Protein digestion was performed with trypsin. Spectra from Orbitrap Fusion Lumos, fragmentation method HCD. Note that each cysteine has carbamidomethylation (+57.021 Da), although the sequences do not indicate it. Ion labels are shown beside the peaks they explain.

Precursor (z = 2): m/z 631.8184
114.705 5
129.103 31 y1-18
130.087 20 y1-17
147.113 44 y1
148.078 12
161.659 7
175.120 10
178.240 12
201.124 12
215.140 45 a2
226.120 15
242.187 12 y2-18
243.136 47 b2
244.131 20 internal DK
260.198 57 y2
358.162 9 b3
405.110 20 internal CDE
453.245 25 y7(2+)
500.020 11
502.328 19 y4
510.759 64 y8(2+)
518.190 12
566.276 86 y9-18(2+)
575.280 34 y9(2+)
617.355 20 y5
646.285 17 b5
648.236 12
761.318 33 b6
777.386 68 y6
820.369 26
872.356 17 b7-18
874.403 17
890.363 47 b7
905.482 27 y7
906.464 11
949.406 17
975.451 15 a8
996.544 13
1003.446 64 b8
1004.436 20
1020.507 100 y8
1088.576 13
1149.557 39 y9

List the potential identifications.
IEDKCDEILK, very strong

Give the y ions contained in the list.
y1, y2, y4, y5, y6, y7, y8 and y9.

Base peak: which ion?
For m/z 1020.507, the assignment is y8: the last 8 residues (DKCDEILK), charge 1+.

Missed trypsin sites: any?
missed=1; after K4.

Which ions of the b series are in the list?
b2, b3, b5, b6, b7 and b8.